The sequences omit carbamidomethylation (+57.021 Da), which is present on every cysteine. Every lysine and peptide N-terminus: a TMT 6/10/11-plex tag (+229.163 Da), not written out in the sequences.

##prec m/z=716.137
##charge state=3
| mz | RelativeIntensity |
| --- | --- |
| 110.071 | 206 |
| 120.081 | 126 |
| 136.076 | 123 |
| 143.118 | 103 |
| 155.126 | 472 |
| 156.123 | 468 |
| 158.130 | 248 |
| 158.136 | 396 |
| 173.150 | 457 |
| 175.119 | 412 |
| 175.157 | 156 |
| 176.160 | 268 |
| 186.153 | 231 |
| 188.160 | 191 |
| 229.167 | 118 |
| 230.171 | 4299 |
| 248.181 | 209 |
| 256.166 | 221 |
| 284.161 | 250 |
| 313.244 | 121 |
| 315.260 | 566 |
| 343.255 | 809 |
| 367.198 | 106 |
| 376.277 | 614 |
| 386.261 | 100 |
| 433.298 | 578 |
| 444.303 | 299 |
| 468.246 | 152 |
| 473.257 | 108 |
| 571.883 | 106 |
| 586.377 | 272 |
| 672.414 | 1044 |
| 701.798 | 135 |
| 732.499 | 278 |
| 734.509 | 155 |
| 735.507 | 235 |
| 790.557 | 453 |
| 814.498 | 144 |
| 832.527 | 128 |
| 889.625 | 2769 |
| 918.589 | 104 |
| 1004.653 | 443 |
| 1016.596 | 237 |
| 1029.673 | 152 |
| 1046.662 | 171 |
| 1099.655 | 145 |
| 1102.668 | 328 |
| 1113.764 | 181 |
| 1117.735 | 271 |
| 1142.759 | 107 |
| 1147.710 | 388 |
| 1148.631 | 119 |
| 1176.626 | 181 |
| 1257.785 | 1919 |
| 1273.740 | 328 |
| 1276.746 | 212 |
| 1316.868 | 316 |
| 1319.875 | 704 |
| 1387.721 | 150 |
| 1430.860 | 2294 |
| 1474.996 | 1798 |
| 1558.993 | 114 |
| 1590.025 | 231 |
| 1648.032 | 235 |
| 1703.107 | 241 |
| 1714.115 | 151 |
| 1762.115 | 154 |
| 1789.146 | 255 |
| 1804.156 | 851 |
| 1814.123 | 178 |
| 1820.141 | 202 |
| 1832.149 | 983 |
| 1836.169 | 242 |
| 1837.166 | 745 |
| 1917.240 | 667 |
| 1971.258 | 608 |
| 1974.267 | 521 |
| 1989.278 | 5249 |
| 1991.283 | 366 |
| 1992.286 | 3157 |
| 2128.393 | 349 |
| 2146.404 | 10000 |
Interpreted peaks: 376.277 y1, 433.298 y2, 790.557 y3, 889.625 y4, 1004.653 y5, 1117.735 y6, 1474.996 y7, 1590.025 y8, 1703.107 y9, 1804.156 y10, 343.255 b1, 444.303 b2, 672.414 b4, 1029.673 b5, 1142.759 b6, 571.883 b6^2, 1257.785 b7, 1714.115 b9, 315.260 a1, 2146.404 p, 586.377 internal LDK, 230.171 whole tag
Shortlist: {"LTLDKLDVKGK": "99%"}
Modifications: only the fixed ones
Elemental formula: C87[13C]16H180N18[15N]4O25
Theoretical neutral mass: 2145.3908 Da
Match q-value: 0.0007
Protein: Phosphoglycerate kinase 1 (PGK1, P00558)
Precursor neutral mass: 2145.389 Da
Order taken from the database: none

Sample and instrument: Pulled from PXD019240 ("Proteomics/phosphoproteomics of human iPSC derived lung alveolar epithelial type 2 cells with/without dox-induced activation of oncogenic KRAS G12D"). Sample source (organism): Homo sapiens. Sample details: strain: iPSC line with NKX2-1 GFP and SFTPC tdTomato reporters; material: iPSC-derived alveolar epithelial type 2 cells; genotype: doxycycline-inducible KRAS G12D in AAVS1; extract: whole proteome; tmt mix: doxycycline vs vehicle. Cleavage enzyme: trypsin. Measured on Q Exactive HF-X. These are deconvoluted peaks, so an ion of higher charge, the precursor included, can appear at its 1+ m/z.